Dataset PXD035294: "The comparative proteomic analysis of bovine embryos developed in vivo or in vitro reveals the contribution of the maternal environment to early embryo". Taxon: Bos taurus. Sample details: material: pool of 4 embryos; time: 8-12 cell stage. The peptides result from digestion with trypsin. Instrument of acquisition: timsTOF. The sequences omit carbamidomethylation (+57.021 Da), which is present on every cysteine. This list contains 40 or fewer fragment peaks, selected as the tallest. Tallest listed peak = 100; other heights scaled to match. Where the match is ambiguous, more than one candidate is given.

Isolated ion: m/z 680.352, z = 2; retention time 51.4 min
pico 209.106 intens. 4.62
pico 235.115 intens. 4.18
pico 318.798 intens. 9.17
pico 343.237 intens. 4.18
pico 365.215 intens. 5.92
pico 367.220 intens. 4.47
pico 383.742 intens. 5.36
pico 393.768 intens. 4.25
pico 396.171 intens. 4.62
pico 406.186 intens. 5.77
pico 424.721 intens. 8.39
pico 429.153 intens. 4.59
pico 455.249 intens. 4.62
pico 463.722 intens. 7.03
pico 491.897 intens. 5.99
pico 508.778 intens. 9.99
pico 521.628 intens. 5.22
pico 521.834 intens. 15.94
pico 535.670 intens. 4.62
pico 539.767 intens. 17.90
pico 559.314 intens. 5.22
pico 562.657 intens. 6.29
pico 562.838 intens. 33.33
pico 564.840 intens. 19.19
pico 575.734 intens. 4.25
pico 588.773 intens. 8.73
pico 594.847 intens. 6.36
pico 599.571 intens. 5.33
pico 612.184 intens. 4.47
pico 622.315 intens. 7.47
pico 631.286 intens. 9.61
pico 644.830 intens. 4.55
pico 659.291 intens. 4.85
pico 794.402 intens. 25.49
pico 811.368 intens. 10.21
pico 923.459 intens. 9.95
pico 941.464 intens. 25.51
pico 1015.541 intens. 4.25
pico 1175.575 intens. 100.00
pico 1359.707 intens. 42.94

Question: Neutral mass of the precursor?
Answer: Applying (m/z − 1.00728) × 2 yields 1358.689 Da.

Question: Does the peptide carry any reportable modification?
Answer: No modification to report.

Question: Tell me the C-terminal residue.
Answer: Lysine [K].

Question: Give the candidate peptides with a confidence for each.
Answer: {"AIPHFTAAADAFK": "confident, 99%"}

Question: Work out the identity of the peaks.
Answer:
  235.115 int PH
  365.215 y3
  539.767 y10++
  622.315 y6
  644.830 y12++
  794.402 y8
  923.459 y9-H2O
  941.464 y9
  1175.575 y11

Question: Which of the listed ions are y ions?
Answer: y3, y6, y8, y9, y10, y11 and y12.